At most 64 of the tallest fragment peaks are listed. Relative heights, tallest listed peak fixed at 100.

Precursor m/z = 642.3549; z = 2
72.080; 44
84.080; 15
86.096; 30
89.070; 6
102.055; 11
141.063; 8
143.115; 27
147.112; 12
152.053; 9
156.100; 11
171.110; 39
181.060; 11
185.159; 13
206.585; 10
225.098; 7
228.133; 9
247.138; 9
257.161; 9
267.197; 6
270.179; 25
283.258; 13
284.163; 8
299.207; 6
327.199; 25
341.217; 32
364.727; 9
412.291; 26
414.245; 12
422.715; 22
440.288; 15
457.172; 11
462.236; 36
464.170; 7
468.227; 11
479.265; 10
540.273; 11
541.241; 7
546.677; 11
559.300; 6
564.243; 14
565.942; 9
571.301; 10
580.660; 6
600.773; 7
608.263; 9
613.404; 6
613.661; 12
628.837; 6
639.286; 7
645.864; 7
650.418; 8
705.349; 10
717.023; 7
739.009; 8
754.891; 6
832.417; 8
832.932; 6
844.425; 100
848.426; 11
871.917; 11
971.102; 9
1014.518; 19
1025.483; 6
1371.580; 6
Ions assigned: y1 (147.112), y4 (462.236), y8 (844.425), y8++ (422.715), y9++ (479.265), y10 (1014.518), b2 (171.110), b3 (270.179), b4 (327.199), b5 (440.288), b7 (650.418), a2 (143.115), a4 (299.207), a5 (412.291), immonium V (72.080), immonium K-NH3 (84.080), immonium L/I (86.096)
Candidate: AVVGLPLGDPSMK (confident, 99%)
Mods: none | Chemical formula: C57H98N14O17S | Precursor error: -0.2 ppm | Backbone bonds with an ion: 7 of 12 | Source protein: phosphoribosylaminoimidazole carboxylase (L484_013335, W9RXT0) | Precursor neutral mass: 1282.695 Da

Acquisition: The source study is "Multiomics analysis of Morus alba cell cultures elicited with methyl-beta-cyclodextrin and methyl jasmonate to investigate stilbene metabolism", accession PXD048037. Origin (species): Morus alba. Sample details: material: suspension culture cells; extract: total protein, phenol extraction, tryptic digest. Proteins were proteolysed with trypsin. The measurements used 6550 iFunnel Q-TOF LC/MS as the mass spectrometer and CID for fragmentation.